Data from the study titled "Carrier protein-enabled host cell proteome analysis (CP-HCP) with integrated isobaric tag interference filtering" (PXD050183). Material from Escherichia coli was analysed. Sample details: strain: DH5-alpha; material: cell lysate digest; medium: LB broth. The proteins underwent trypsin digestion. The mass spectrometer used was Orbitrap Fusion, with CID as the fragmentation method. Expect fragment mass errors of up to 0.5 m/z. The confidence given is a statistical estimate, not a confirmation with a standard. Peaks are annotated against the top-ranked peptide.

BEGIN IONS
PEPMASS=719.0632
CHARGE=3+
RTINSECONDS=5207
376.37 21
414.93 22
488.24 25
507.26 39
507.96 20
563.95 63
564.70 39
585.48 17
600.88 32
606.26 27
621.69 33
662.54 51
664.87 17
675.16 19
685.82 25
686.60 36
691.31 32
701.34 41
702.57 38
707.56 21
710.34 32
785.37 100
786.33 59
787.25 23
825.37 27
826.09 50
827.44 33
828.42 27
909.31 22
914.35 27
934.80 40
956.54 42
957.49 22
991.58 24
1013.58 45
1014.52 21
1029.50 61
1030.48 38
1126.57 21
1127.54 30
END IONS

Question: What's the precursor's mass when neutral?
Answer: First m/z − 1.00728, then × 3: 2154.168 Da.

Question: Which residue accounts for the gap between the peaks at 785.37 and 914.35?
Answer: The two peaks differ by 128.98; this matches glutamate (E), residue mass 129.04.

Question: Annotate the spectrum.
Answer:
ion	m/z
y4	488.24
y7	785.37
y8	914.35
y9	1029.50
y12(2+)	664.87
b3	585.48
b5	827.44
b6	956.54
b7	1013.58
b8	1126.57
b8(2+)	563.95
b9(2+)	621.69
b10(2+)	685.82
b15(2+)	934.80
b13-H2O(2+)	825.37
y7 iso1	786.33
b6 iso1	957.49
b7 iso1	1014.52
y9 iso1	1030.48

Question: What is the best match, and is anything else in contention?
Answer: [+229.1629]-ELLEIEGLDEPTVEALR
How sure: very high

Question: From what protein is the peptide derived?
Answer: Transcription termination/antitermination protein NusA (nusA, P0AFF8), residues 391 to 407.

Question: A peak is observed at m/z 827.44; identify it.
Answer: You are looking at b5 at m/z 827.44, which corresponds to the first 5 residues (ELLEI), charge 1+.